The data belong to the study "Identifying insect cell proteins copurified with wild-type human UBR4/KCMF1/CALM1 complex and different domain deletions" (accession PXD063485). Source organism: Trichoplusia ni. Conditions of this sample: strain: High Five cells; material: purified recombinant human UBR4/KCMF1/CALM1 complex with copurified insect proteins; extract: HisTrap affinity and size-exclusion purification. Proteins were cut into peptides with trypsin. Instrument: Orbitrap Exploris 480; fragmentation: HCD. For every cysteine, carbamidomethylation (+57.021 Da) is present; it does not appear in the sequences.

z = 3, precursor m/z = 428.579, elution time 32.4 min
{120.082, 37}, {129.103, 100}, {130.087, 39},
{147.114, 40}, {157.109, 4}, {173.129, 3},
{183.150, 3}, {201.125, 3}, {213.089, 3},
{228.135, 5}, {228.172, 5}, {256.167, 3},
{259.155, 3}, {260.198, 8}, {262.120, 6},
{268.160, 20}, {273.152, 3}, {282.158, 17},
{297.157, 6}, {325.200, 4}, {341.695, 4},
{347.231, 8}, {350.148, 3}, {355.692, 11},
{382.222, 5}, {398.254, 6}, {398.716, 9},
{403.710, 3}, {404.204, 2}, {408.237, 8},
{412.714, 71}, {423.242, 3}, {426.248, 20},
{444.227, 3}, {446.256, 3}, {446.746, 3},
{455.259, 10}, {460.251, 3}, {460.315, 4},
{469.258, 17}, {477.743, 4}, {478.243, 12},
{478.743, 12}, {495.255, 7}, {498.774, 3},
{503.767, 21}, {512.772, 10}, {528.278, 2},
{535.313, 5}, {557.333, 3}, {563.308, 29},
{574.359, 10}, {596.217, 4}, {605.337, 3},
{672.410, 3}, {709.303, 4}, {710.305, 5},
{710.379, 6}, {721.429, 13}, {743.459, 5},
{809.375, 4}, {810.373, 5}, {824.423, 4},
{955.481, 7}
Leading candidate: RPATHFNLSLK
Match confidence: 99%
Calculated mass: 1282.7146 Da; Explained intensity: 76%; Measured neutral mass: 1282.715 Da; Stretches of unproven order: R1-A3
Ions assigned:
- 147.114: y1 +K
- 260.198: y2 +L
- 347.231: y3 +S
- 460.315: y4 +L
- 574.359: y5 +N
- 721.429: y6 +F
- 325.200: b3 +RPA
- 426.248: b4 +T
- 563.308: b5 +H
- 282.158: b5++
- 710.379: b6 +F
- 355.692: b6++
- 824.423: b7 +N
- 412.714: b7++
- 469.258: b8++ +L
- 512.772: b9++ +S
- 129.103: y1-H2O
- 130.087: y1-NH3
- 557.333: y5-NH3
- 408.237: b4-H2O
- 273.152: b5-H2O++
- 403.710: b7-H2O++
- 404.204: b7-NH3++
- 460.251: b8-H2O++
- 503.767: b9-H2O++
- 398.254: a4
- 535.313: a5
- 173.129: LS-CO internal
- 201.125: LS internal
- 228.135: NL internal
- 262.120: FN internal
- 120.082: imm. F